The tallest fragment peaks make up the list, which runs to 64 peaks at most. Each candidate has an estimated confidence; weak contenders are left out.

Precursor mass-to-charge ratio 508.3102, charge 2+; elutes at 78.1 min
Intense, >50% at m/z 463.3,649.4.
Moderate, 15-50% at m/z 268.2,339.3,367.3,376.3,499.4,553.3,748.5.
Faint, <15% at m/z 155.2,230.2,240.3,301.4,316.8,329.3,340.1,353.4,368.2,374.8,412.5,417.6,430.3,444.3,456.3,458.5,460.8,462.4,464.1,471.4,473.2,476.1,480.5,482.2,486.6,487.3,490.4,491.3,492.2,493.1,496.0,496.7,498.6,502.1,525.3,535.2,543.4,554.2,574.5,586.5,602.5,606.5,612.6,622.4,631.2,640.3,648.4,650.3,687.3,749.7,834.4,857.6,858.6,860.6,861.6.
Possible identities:
* PGIVWSK(tmt): confident, 99%
Modified residues: a TMT 6/10/11-plex tag on K7 | Molecular formula: C46[13C]4H79N10[15N]O11 | Monoisotopic mass: 1014.6065 Da | Explained intensity: 76% | Bonds covered: 5 of 6 | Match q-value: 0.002 | Protein: Uncharacterized protein (PAPYR_10355, A0ABQ8UAC9) | Residues: 2-8 | Organism: Paratrimastix pyriformis | Precursor neutral mass: 1014.606 Da | Order not fixed by the main ion series: P1-G2
Interpreted peaks: 376.3 = y1 | 463.3 = y2 | 649.4 = y3 | 748.5 = y4 | 861.6 = y5 | 155.2 = b2 | 268.2 = b3 | 367.3 = b4 | 553.3 = b5 | 640.3 = b6 | 622.4 = b6-H2O | 240.3 = a3 | 339.3 = a4 | 525.3 = a5 | 499.4 = p-H2O++ | 368.2 = b4 isotope | 554.2 = b5 isotope | 650.3 = y3 isotope

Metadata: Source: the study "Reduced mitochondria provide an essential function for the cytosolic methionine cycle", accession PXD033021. The sample comes from Paratrimastix pyriformis. Conditions of this sample: material: cells; tmt channels: differential centrifugation subcellular fractions (LOPIT). Digested with trypsin. Precursors were fragmented using CID; instrument: Orbitrap Fusion. Fragment masses are of low resolution, good to about 0.5 m/z.